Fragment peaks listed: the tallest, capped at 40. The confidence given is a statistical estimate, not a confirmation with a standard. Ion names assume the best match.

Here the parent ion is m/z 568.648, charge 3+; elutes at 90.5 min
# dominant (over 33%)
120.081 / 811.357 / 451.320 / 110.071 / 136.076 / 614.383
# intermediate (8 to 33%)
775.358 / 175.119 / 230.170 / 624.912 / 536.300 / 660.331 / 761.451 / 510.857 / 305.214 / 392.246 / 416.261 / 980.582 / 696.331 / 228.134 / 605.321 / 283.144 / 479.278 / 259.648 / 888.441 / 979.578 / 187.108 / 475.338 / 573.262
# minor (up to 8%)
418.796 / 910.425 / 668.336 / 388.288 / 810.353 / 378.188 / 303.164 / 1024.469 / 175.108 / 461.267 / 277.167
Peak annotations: 451.320 -> y1 | 614.383 -> y2 | 761.451 -> y3 | 573.262 -> b5 | 668.336 -> b6-H2O | 175.108 -> a2 | 303.164 -> a3 | 228.134 -> int. NI | 120.081 -> immonium F | 136.076 -> immonium Y | 305.214 -> intact tag
Best hit: TTQQNISAVFYK(+304.21) [probable]
Mods: a TMTpro tag on K12
Elemental formula: C71[13C]7H123N17[15N]2O23
Monoisotopic mass: 1702.9215 Da
Matched intensity: 43%
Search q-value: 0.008
From protein: Nebulette (NEBL, O76041)
Residues: 585-596
Neutral mass: 1702.922 Da

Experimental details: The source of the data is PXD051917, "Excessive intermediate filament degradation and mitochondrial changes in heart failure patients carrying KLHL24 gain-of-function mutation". Source species: Homo sapiens. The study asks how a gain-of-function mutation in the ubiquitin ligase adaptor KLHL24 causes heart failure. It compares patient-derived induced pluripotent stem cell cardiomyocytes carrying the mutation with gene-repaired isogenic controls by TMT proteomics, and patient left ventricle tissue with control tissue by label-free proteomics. Proteins were digested with trypsin. Recorded with HCD fragmentation (instrument: Orbitrap Exploris 480).